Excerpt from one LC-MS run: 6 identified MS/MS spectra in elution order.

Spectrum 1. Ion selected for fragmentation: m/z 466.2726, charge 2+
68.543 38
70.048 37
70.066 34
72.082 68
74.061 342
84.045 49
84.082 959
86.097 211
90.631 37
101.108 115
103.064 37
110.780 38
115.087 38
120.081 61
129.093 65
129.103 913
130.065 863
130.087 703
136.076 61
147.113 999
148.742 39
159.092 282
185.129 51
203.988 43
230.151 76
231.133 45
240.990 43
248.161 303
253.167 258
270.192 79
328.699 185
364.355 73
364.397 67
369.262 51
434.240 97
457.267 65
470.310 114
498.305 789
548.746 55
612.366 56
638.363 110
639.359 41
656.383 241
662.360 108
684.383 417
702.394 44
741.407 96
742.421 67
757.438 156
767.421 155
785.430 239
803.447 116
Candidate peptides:
1. LRVEWTK (99%)
Peak assignments:
imm. V: 72.082
imm. T: 74.061
imm. E-H2O: 84.045
imm. K-NH3: 84.082
imm. L/I: 86.097
imm. K: 101.108
y(1)-H2O+: 129.103
y(1)-NH3+: 130.087
y(1)+: 147.113
imm. W: 159.092
y(2)-H2O+: 230.151
y(2)-NH3+: 231.133
y(2)+: 248.161
b(2)-NH3+: 253.167
b(2)+: 270.192
b(3)+: 369.262
y(3)+: 434.240
precursor-H2O++: 457.267
a(4)+: 470.310
b(4)+: 498.305
y(5)+: 662.360
b(5)+: 684.383
a(6)+: 757.438
b(6)-H2O+: 767.421
b(6)+: 785.430

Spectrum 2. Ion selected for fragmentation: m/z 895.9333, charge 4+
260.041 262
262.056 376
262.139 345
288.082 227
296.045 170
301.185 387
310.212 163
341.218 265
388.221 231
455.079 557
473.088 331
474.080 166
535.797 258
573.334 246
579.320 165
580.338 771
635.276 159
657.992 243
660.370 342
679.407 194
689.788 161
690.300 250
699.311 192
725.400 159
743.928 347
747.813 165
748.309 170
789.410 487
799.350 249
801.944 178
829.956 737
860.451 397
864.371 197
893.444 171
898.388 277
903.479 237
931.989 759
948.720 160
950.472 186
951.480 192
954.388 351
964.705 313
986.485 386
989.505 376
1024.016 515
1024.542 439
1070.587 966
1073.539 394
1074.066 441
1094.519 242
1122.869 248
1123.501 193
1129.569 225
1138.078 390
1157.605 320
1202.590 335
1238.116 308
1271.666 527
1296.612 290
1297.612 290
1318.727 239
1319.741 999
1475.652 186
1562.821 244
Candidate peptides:
1. LTLDGDVSGEDYKAEDISSSQVNSPLATDGKSPGK (90%)
Peak assignments:
internal DGD: 288.082
y(3)+: 301.185
b(3)-H2O+: 310.212
y(4)+: 388.221
y(11)++: 535.797
y(6)+: 573.334
y(12)++: 579.320
y(8)+: 789.410
y(9)+: 860.451
y(11)+: 1070.587
y(22)++: 1094.519
y(33)+++: 1122.869
y(12)+: 1157.605
y(13)+: 1271.666
y(25)++: 1297.612

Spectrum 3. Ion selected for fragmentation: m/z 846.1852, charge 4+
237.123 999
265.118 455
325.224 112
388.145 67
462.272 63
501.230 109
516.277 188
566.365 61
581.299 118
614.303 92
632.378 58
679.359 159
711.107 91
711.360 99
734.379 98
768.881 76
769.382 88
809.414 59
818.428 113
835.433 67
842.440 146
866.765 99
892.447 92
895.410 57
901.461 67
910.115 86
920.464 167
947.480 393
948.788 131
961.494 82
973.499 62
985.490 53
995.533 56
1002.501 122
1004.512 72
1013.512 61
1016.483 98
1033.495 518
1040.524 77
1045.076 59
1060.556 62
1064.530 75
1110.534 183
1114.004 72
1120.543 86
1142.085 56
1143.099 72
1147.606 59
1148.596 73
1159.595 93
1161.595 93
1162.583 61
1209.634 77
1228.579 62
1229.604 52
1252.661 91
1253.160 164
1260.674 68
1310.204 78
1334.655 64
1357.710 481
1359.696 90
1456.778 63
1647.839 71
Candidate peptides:
1. TYISGDQLSVDDVKVYAAVPVKPSDAFPNASK (90%)
Peak assignments:
a(2)+: 237.123
b(2)+: 265.118
internal PVK: 325.224
internal SGDQ: 388.145
internal KVYA: 462.272
y(5)+: 516.277
y(11)++: 581.299
y(13)++: 679.359
y(7)+: 734.379
y(24)+++: 835.433
b(16)++: 892.447
b(19)-NH3++: 1004.512
y(10)-NH3+: 1016.483
y(10)+: 1033.495
b(10)+: 1064.530
y(22)++: 1159.595
y(11)+: 1161.595
y(24)++: 1252.661
y(24)++ M+1: 1253.160
y(12)+: 1260.674
y(13)+: 1357.710
y(14)+: 1456.778

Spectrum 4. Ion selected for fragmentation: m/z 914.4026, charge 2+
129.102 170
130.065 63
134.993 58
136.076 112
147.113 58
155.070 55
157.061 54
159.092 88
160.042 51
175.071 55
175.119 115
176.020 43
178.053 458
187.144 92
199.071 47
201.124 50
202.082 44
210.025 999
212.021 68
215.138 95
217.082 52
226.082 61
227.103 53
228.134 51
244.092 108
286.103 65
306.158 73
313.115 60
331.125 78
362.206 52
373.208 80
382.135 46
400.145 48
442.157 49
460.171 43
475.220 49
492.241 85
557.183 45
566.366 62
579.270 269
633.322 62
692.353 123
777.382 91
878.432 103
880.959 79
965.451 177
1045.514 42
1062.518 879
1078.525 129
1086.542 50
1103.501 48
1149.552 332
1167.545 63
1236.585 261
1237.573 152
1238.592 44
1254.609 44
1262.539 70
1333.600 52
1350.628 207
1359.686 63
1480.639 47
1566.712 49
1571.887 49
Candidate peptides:
1. SSSSENSSPSWISWMR (99%)
Peak assignments:
b(2)-H2O+: 157.061
imm. W: 159.092
b(2)+: 175.071
y(1)+: 175.119
internal SE-H2O: 199.071
internal IS: 201.124
internal NS: 202.082
internal SE: 217.082
b(3)-H2O+: 244.092
y(2)+: 306.158
b(4)-H2O+: 331.125
b(5)-H2O+: 460.171
y(3)+: 492.241
y(4)+: 579.270
y(5)+: 692.353
y(6)+: 878.432
y(8)+: 1062.518
y(9)+: 1149.552
y(10)+: 1236.585
y(11)-NH3+: 1333.600
y(11)+: 1350.628
y(13)+: 1566.712

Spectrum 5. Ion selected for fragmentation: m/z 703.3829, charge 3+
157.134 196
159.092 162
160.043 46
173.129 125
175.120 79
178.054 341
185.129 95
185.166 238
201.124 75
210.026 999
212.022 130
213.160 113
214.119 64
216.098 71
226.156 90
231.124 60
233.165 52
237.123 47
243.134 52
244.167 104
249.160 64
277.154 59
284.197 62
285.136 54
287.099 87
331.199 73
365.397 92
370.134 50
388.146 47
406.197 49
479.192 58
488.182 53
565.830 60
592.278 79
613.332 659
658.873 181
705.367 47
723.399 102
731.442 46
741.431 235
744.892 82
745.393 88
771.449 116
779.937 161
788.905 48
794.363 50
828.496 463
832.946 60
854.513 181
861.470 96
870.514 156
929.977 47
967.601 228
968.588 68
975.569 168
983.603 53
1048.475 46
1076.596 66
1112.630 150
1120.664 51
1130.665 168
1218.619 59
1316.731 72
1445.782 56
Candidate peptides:
1. ALFLWNNEHIVGLIAQNR (90%)
Peak assignments:
a(2)+: 157.134
imm. W: 159.092
y(1)+: 175.120
b(2)+: 185.129
y(7)+: 771.449
y(8)+: 870.514
y(9)+: 983.603
y(10)+: 1120.664

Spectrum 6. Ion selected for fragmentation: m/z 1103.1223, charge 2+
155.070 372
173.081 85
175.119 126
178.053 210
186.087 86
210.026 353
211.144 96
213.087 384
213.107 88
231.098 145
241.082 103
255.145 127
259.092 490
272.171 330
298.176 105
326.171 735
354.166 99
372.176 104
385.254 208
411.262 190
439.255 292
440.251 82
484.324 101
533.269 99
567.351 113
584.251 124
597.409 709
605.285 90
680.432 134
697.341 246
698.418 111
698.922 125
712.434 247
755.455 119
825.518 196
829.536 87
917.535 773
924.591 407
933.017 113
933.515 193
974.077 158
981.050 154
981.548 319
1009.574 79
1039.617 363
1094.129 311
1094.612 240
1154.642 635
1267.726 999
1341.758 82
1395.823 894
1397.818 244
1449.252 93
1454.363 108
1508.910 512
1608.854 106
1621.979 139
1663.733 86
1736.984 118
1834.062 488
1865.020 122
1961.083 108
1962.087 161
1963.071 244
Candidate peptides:
1. EEIPDLLKLDDVIDLVIPR (99%)
Peak assignments:
y(1)+: 175.119
internal IP: 211.144
internal PD: 213.087
a(2)+: 231.098
b(2)-H2O+: 241.082
y(2)-NH3+: 255.145
b(2)+: 259.092
y(2)+: 272.171
internal IPD: 326.171
b(3)-H2O+: 354.166
b(3)+: 372.176
y(3)+: 385.254
internal IPDL: 439.255
y(4)+: 484.324
internal PDLLK: 567.351
b(5)+: 584.251
y(5)+: 597.409
internal PDLLKL: 680.432
b(6)+: 697.341
y(12)++: 698.418
y(12)++ M+1: 698.922
y(6)+: 712.434
y(7)+: 825.518
y(16)++: 917.535
y(8)+: 924.591
y(17)++: 974.077
y(9)+: 1039.617
precursor-H2O++: 1094.129
precursor-NH3++: 1094.612
y(10)+: 1154.642
y(11)+: 1267.726
y(12)+: 1395.823
y(13)+: 1508.910
b(14)+: 1608.854
y(14)+: 1621.979
y(16)+: 1834.062

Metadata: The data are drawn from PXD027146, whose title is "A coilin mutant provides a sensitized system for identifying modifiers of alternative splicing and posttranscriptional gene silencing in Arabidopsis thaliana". Sample organism: Arabidopsis thaliana. The sample: strain: Col-0; material: seedlings; time: 2 weeks old. Protein cleavage by trypsin. MS/MS on Q Exactive, fragmentation by HCD.